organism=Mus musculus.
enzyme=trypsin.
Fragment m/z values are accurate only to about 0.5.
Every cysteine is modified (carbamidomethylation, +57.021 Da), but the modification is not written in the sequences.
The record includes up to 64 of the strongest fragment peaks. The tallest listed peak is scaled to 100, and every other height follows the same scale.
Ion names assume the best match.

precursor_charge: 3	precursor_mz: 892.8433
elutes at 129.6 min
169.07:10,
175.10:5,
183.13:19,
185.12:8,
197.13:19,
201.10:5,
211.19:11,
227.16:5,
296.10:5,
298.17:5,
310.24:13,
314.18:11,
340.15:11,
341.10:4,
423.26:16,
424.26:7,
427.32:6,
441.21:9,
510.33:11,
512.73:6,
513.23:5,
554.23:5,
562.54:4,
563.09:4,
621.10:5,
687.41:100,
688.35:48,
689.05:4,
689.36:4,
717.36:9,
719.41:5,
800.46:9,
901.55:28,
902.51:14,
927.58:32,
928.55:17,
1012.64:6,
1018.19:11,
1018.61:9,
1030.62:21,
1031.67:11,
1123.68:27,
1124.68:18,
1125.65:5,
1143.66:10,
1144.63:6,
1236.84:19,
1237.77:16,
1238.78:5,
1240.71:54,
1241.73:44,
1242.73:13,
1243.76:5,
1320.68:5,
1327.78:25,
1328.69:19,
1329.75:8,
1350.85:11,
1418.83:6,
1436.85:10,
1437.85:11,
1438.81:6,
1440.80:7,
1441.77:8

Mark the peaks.
175.10	y1
687.41	y7
800.46	y8
901.55	y9
1030.62	y10
1143.66	y11
1240.71	y12
621.10	y12++
1327.78	y13
1440.80	y14
717.36	b7
927.58	b9
1123.68	b11
562.54	b11++
1236.84	b12
1436.85	b14
1012.64	y10-H2O
211.19	b2-NH3
1418.83	b14-H2O
688.35	y7 13C
902.51	y9 13C
928.55	b9 13C
1031.67	y10 13C
1124.68	b11 13C
1144.63	y11 13C
1237.77	b12 13C
1241.73	y12 13C
1328.69	y13 13C
1437.85	b14 13C

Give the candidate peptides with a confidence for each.
- VKGTTTEPIPVIISPLETIPASLGSR - confident